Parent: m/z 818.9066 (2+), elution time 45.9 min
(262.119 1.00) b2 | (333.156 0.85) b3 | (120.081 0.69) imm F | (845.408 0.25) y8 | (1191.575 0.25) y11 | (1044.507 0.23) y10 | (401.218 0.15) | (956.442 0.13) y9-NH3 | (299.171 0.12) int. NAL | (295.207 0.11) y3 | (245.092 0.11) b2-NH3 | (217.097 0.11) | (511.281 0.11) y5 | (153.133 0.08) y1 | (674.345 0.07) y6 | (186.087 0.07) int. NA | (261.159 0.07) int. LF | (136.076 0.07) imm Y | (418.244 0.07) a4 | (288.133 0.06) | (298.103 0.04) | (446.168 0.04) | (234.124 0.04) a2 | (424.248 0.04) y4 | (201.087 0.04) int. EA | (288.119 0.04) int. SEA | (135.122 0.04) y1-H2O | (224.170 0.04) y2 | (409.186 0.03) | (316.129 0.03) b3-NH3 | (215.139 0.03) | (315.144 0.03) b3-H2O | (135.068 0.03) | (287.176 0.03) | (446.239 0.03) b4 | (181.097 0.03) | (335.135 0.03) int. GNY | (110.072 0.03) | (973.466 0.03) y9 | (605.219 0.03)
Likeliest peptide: FNALFAQGNYSEAAK(+6) (confidence 0.99)
Modifications: a heavy SILAC label on K15 | Elemental formula: C68[13C]6H107N19O23 | Share of listed intensity explained: 88% | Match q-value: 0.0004 | Precursor neutral mass: 1635.799 Da | Order not fixed by the main ion series: F1-N2, G8-N9

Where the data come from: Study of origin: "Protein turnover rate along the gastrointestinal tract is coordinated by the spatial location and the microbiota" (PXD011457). In terms of species, the sample is from Mus musculus. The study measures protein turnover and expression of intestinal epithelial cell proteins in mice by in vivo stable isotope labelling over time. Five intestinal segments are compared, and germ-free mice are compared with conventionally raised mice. Recorded for this sample: treatment: germ-free. Protein digestion was performed with trypsin. MS/MS fragmentation: HCD.